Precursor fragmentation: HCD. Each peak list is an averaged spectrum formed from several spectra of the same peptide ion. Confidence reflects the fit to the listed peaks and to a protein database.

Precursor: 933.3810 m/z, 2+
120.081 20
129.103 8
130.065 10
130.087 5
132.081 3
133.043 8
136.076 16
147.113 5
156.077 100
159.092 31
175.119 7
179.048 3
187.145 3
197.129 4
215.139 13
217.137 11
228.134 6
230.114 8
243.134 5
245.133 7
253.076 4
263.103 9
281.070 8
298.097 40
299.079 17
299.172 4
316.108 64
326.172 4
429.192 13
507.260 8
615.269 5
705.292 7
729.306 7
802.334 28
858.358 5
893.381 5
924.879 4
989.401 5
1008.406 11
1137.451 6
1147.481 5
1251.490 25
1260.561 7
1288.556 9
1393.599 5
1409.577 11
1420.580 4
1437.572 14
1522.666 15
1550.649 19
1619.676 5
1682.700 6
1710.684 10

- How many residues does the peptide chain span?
  14 residues.

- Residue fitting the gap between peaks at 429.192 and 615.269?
  Observed 186.077, residue mass 186.079, matched to tryptophan (W).

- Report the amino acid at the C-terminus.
  Histidine [H].

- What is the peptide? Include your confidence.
  1) FDFPDRDDENWLC(+57.02)H (almost certain)

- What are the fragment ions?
  F immonium (120.081), C(cam) immonium (133.043), y1 (156.077), W immonium (159.092), internal FP-28 (217.137), internal FP (245.133), b2 (263.103), y2-18 (298.097), y2 (316.108), y3 (429.192), y4 (615.269), y12^2 (802.334), y6 (858.358), b7 (893.381), b8 (1008.406), b9 (1137.451), b10 (1251.490), a11 (1409.577), b11 (1437.572), a12 (1522.666), b12 (1550.649), a13 (1682.700), b13 (1710.684)

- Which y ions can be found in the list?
  y1, y2, y3, y4, y6 and y12.

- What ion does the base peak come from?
  The identity of the m/z 156.077 peak is y1: the last residue (H), charge 1+.

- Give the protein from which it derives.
  Succinate dehydrogenase flavoprotein subunit (sdhA, P0AC41), residues 543 to 556.

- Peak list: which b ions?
  b2, b7, b8, b9, b10, b11, b12 and b13.